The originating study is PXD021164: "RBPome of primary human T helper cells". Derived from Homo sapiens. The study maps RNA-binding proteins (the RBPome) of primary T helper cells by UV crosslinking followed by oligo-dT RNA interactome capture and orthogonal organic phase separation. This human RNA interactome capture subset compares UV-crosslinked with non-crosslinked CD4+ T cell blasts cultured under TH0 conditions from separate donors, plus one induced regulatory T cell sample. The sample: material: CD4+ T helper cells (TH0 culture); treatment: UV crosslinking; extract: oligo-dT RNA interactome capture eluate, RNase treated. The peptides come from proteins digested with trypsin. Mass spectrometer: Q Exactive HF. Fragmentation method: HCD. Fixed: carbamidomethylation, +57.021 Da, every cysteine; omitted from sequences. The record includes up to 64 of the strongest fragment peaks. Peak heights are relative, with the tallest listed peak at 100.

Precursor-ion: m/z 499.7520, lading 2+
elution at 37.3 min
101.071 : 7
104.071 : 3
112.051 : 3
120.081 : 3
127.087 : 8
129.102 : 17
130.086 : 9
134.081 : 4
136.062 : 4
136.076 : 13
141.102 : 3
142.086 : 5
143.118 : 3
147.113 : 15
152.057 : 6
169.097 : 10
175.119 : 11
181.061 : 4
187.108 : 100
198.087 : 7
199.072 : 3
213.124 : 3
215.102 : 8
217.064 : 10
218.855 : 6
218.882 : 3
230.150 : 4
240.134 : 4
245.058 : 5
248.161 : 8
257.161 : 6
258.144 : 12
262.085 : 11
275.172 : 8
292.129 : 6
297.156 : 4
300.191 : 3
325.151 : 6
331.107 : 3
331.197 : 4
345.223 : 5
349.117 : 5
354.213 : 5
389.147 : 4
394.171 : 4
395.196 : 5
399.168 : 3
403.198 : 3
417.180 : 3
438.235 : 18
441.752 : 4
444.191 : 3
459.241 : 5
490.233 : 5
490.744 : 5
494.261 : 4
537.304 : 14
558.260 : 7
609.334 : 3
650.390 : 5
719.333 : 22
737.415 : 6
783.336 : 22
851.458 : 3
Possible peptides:
  M(ox)NSIVYQK	high
Calculated monoisotopic mass: 997.4903 Da; Precursor error: -0.8 ppm; Bonds covered: 7 of 7; Source protein: Protein PRRC2C (PRRC2C, Q9Y520); Position in protein: 2702-2709; Measured neutral mass: 997.489 Da
Annotation: {"101.07": "Q immonium", "129.10": "y1-H2O", "130.09": "y1-NH3", "136.08": "Y immonium", "147.11": "y1", "198.09": "b2-CH4SO", "245.06": "b2-NH3", "257.16": "y2-H2O", "258.14": "y2-NH3", "262.09": "b2", "275.17": "y2", "300.19": "int SIV", "331.11": "b3-H2O", "349.12": "b3", "438.24": "y3", "444.19": "b4-H2O", "490.74": "p-H2O++", "537.30": "y4", "650.39": "y5", "737.42": "y6", "851.46": "y7"}